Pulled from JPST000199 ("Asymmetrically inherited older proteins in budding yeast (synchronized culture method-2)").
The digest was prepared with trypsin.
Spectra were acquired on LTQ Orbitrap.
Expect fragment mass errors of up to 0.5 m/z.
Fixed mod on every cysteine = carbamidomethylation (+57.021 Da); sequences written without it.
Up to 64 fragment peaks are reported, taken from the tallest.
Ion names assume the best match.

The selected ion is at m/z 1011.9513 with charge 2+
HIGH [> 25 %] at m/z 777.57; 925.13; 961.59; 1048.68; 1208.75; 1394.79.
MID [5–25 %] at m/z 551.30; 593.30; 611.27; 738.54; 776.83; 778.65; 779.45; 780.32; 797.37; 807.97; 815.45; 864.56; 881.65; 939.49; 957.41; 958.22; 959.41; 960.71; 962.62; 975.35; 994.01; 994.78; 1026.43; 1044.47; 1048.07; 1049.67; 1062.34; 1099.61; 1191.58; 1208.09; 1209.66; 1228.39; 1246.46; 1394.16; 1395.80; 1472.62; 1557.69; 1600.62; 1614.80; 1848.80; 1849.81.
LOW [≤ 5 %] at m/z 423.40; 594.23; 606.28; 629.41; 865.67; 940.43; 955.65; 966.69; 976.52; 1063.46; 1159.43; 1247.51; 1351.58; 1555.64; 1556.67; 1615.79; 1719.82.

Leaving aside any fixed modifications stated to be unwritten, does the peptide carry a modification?
Modified: yes (a heavy SILAC label on R17).

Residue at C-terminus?
Arginine, i.e. R.

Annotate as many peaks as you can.
423.40 y3, 551.30 y4, 611.27 b6-H2O, 629.41 b6, 777.57 y6, 778.65 y6 iso1, 779.45 y12 2+, 797.37 b7-H2O, 807.97 y13 2+, 815.45 b7, 864.56 y7, 865.67 y7 iso1, 881.65 y14 2+, 925.13 y15 2+, 957.41 b8-H2O, 958.22 b8-H2O iso1, 961.59 y8, 962.62 y8 iso1, 975.35 b8, 976.52 b8 iso1, 1044.47 b9-H2O, 1048.68 y9, 1049.67 y9 iso1, 1062.34 b9, 1063.46 b9 iso1, 1159.43 b10, 1191.58 y10-NH3, 1208.75 y10, 1209.66 y10 iso1, 1228.39 b11-H2O, 1246.46 b11, 1247.51 b11 iso1, 1394.79 y11, 1395.80 y11 iso1, 1472.62 b13, 1557.69 y12, 1600.62 b14, 1614.80 y13, 1615.79 y13 iso1, 1848.80 y15, 1849.81 y15 iso1

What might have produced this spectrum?
- SSSFGYWCSPSPEQLER[Label:13C(6)] - 0.99

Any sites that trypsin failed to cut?
None present.

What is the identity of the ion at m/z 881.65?
m/z 881.65 represents y14 2+, namely the last 14 residues (FGYWCSPSPEQLER), charge 2+.

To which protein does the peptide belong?
Nucleoporin NUP145 (NUP145, P49687), residues 456 to 472.

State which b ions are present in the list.
b6, b7, b8, b9, b10, b11, b13 and b14.